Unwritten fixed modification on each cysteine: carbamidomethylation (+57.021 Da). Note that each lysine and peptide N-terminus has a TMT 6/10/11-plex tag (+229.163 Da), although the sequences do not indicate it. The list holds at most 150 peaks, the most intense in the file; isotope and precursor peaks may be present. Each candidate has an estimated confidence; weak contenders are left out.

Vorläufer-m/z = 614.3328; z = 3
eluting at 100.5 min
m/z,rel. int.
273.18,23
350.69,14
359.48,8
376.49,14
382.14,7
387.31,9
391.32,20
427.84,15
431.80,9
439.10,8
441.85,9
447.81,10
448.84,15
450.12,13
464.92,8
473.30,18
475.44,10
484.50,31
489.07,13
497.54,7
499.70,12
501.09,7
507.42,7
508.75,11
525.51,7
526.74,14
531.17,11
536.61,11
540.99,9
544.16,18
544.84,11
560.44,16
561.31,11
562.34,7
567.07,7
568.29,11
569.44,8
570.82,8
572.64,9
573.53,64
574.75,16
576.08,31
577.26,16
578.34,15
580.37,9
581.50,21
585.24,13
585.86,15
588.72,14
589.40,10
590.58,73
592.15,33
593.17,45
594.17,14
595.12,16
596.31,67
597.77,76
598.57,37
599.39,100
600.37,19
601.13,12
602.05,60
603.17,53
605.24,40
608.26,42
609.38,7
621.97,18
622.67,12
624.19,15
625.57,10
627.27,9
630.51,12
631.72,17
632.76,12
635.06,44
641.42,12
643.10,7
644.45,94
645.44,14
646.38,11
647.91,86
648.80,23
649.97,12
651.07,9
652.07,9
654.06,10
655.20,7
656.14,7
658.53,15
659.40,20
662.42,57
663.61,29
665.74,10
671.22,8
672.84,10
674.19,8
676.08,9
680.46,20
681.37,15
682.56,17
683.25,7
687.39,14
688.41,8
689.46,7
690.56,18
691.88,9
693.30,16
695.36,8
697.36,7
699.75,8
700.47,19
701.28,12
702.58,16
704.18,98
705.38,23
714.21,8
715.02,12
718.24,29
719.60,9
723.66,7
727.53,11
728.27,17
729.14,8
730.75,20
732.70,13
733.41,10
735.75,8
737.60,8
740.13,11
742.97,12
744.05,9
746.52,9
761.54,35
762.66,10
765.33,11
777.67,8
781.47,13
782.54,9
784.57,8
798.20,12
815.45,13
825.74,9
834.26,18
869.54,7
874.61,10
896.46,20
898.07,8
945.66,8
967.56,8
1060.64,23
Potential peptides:
  SMVDVLADHAGELVR: 0.99
Calculated monoisotopic mass: 1839.9716 Da | Precursor mass error: +2.7 ppm | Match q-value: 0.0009 | From protein: Runt-related transcription factor 3 (Runx3, Q64131) | Protein positions: 55-69 | Taxon: Mus musculus | Precursor neutral mass: 1839.977 Da | Stretches of unproven order: S1-M2, G11-E12, V14-R15
Peak annotations: y3 = 387.31, y5 = 573.53, y6 = 644.45, y7 = 781.47, y7^2+ = 391.32, y8 = 896.46, y8^2+ = 448.84, y9 = 967.56, y9^2+ = 484.50, y10^2+ = 540.99, y11^2+ = 590.58, y12^2+ = 647.91, y13^2+ = 697.36, b4 = 662.42, b5 = 761.54, b6 = 874.61, b7 = 945.66, b7^2+ = 473.30, b8 = 1060.64, b9^2+ = 599.39, b10^2+ = 635.06, b13^2+ = 784.57, y6 13C = 645.44, b5 13C = 762.66

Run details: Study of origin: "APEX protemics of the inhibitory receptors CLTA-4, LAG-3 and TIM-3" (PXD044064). Sample origin: Mus musculus. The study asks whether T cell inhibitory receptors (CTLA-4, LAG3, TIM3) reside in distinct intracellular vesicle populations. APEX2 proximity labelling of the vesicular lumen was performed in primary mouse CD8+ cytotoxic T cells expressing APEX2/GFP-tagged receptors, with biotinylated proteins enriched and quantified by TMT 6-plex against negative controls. Recorded for this sample: strain: CL4 TCR transgenic BALB/c; material: CD8+ cytotoxic T cells; medium: IL-2 medium; extract: streptavidin pull-down of APEX2 biotinylated proteins. Digestion was done with trypsin. Spectra were recorded on Orbitrap Fusion using CID fragmentation. Fragments were measured at unit resolution, so match them within 0.5 m/z.